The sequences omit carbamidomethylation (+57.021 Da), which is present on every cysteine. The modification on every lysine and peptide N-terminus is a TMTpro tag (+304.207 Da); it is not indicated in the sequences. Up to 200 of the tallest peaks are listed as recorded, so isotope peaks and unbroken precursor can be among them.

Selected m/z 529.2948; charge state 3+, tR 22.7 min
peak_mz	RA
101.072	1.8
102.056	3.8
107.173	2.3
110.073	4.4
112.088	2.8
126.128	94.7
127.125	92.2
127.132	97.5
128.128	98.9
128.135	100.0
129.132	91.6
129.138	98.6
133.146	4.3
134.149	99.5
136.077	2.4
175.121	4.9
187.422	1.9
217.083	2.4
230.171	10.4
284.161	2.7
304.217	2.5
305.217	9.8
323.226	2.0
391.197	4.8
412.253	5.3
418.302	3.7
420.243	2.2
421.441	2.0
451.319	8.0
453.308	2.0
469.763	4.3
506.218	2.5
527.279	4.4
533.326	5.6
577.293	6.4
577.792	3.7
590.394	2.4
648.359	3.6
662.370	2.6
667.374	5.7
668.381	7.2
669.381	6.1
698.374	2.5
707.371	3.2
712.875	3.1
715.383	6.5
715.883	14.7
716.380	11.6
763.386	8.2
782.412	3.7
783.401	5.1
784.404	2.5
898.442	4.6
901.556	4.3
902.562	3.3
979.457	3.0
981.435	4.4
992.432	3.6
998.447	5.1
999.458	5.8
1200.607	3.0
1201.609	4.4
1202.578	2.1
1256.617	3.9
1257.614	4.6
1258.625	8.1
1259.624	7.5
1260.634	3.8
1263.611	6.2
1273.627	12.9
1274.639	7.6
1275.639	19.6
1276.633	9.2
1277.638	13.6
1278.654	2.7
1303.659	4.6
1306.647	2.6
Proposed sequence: LDDDSERK
Conf.: high
Modifications: only the fixed ones | Elemental formula: C54[13C]14H114N14[15N]4O24 | Intensity explained: 75% | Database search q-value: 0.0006 | From protein: Cullin-associated NEDD8-dissociated protein 1 (Cand1, Q6ZQ38) | Precursor neutral mass: 1584.863 Da | Residues whose order the peaks leave open: S5-E6
Fragment annotation: reporter ion = 128.135, reporter ion = 134.149, reporter ion = 128.128, reporter ion = 129.138, reporter ion = 127.132, reporter ion = 126.128, reporter ion = 127.125, reporter ion = 129.132, whole tag = 305.217, b4 = 763.386, y1 = 451.319, b2 = 533.326, y4++ = 412.253, y6++ = 527.279, y5++ = 469.763, reporter ion = 133.146, E immonium = 102.056, b1 = 418.302, b3 = 648.359, b6 = 979.457, R-NH3 immonium = 112.088, y2++ = 304.217, y2-NH3 = 590.394

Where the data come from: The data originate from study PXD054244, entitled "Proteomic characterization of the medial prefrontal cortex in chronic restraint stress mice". Sample origin: Mus musculus. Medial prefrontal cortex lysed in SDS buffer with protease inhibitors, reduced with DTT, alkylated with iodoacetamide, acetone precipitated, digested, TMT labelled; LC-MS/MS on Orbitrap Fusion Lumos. Experimental condition: material: medial prefrontal cortex. Proteolysis: trypsin. Analysis was carried out on Orbitrap Fusion Lumos.